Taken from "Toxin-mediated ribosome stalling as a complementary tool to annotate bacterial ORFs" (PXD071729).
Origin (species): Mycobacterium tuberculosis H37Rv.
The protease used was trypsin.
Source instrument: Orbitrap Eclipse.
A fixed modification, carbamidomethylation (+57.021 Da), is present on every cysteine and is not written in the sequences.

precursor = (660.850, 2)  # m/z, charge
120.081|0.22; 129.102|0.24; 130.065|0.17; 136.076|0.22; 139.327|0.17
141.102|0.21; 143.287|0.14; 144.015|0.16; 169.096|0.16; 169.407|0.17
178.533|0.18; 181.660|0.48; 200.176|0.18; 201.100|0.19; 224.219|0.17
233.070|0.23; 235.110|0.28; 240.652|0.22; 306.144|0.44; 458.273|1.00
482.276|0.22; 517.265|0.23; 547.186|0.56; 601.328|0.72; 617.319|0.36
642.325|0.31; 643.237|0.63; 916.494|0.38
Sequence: AYAVGASKDPSVR
Estimated confidence: 90%
Chemical formula: C57H93N17O19
Calculated monoisotopic mass: 1319.6834 Da
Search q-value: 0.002
Protein match: Trehalose monomycolate exporter MmpL3 (mmpL3, P9WJV5)
Residues: 497-509
Organism: Mycobacterium tuberculosis
Precursor neutral mass: 1319.685 Da
Fragment assignments:
y4+	458.27
y9+	916.49
b2+	235.11
b3+	306.14
Y immonium	136.08